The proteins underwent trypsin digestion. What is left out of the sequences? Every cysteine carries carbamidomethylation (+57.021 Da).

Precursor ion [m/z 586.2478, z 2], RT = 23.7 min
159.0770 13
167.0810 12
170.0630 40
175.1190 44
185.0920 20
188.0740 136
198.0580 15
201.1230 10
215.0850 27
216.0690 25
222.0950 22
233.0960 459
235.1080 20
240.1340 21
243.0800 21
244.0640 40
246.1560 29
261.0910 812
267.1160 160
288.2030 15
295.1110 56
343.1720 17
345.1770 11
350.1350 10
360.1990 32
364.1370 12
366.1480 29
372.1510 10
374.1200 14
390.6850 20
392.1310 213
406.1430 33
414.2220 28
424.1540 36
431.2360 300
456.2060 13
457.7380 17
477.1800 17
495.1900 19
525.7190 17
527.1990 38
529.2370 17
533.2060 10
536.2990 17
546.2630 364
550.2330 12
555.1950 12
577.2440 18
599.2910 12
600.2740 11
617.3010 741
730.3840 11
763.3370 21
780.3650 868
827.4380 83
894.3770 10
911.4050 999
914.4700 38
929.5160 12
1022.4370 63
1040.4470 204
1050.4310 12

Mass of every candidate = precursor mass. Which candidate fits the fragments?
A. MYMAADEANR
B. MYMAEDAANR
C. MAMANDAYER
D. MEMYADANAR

Option D. Matched b and y ions: 4 for A, 6 for B, 2 for C and 14 for D.

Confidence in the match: 99%
Explained peaks:
  175.1190 y1
  233.0960 a2
  235.1080 int(YA)
  243.0800 b2-H2O
  246.1560 y2
  261.0910 b2
  267.1160 int(MY-CO)
  295.1110 int(MY)
  343.1720 y3-NH3
  350.1350 int(YAD)
  360.1990 y3
  364.1370 a3
  366.1480 int(MYA)
  372.1510 int(ADAN)
  374.1200 b3-H2O
  390.6850 y7++
  392.1310 b3
  406.1430 int(EMY-H2O)
  424.1540 int(EMY)
  431.2360 y4
  456.2060 y8++
  495.1900 int(EMYA)
  527.1990 a4
  529.2370 y5-NH3
  546.2630 y5
  555.1950 b4
  577.2440 parent-H2O++
  599.2910 y6-H2O
  600.2740 y6-NH3
  617.3010 y6
  763.3370 y7-NH3
  780.3650 y7
  894.3770 y8-NH3
  911.4050 y8
  1022.4370 y9-H2O
  1040.4470 y9